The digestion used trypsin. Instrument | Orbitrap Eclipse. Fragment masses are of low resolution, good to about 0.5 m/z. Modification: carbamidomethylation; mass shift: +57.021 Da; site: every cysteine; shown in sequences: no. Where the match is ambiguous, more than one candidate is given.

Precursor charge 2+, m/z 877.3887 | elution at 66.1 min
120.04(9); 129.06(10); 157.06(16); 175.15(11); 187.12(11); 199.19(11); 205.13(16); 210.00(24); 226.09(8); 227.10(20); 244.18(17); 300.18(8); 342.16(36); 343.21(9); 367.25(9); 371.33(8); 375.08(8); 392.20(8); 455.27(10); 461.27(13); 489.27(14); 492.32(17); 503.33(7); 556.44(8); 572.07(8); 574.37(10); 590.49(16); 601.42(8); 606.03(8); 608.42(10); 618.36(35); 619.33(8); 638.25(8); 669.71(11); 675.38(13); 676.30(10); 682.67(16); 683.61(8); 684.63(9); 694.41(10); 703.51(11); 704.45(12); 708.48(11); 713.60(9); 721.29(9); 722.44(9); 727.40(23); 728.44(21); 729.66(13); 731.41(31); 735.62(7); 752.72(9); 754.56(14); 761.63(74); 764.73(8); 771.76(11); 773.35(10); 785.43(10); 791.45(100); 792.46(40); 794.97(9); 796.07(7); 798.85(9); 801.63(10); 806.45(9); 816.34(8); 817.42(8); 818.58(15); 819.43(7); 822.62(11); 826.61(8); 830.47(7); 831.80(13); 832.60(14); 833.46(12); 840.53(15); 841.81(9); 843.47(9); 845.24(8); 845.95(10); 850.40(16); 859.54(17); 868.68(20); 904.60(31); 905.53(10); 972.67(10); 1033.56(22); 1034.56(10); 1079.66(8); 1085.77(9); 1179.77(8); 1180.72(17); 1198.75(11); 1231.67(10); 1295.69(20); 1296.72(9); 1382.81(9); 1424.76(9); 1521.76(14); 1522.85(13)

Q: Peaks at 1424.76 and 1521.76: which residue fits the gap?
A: Spacing 97.00 -> proline (P), residue mass 97.05.

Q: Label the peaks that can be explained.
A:
244.18 → y_2 +PK
492.32 → y_4 +TM[+15.9949]
694.41 → y_6 +SD
791.45 → y_7 +P
904.60 → y_8 +L
1033.56 → y_9 +E
1180.72 → y_10 +F
1295.69 → y_11 +D
1424.76 → y_12 +E
1521.76 → y_13 +P
761.63 → y_13^2
574.37 → b_5
721.29 → b_6 +F
850.40 → b_7 +E
226.09 → y_2-H2O
556.44 → b_5-H2O
205.13 → a_2
868.68 → parent-H2O^2
120.04 → immonium F
792.46 → y_7 13C
905.53 → y_8 13C
1034.56 → y_9 13C
1296.72 → y_11 13C
1522.85 → y_13 13C

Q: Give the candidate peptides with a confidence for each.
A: TMPEDFELPSDTM[+15.9949]PK
Chance of being right: 0.99

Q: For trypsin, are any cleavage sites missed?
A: No site was missed.

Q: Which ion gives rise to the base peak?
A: Peak m/z 791.45 -> y_7: the last 7 residues (PSDTMPK), charge 1+.

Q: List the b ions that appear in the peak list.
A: b5, b6 and b7.